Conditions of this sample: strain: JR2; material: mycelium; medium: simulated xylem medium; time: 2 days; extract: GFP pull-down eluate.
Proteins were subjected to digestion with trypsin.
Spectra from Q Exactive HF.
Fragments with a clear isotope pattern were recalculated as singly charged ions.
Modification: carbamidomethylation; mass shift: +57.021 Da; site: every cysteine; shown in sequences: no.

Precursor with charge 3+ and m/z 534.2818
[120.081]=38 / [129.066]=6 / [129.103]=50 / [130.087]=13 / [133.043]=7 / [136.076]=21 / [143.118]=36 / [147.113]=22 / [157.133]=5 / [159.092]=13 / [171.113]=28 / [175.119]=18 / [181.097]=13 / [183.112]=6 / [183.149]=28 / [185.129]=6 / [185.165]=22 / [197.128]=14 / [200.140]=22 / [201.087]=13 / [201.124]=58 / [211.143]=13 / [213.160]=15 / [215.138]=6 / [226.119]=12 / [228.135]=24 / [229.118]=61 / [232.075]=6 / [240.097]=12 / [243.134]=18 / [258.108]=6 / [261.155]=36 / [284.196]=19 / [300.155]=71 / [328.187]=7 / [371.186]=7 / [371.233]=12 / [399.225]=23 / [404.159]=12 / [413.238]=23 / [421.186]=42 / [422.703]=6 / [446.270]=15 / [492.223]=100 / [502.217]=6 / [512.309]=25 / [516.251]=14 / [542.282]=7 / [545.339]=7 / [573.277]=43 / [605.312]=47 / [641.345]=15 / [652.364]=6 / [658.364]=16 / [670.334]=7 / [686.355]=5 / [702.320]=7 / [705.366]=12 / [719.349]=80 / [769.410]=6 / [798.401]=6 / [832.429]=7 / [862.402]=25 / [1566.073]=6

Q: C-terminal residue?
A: That is lysine (K).

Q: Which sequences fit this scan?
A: VEAVLEQINIACNK
Conf.: near certain, 99%

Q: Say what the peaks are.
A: 129.10 = y1-H2O+ | 130.09 = y1-NH3+ | 133.04 = imm(C(cam)) | 143.12 = internal AV-CO | 147.11 = y1+ | 157.13 = internal IA-CO | 171.11 = internal AV | 185.13 = internal IA | 185.17 = internal VL-CO | 200.14 = internal IN-CO | 201.09 = internal EA | 201.12 = a2+ | 213.16 = internal VL | 215.14 = internal LE-CO | 228.14 = internal IN | 229.12 = b2+ | 232.08 = internal AC | 240.10 = internal EQ-H2O | 243.13 = internal LE | 258.11 = internal EQ | 261.16 = y2+ | 284.20 = internal AVL | 300.16 = b3+ | 399.23 = b4+ | 404.16 = y3-NH3+ | 413.24 = internal EAVL | 421.19 = y3+ | 492.22 = y4+ | 512.31 = b5+ | 605.31 = y5+ | 641.35 = b6+ | 702.32 = y6-NH3+ | 719.35 = y6+ | 769.41 = b7+ | 832.43 = y7+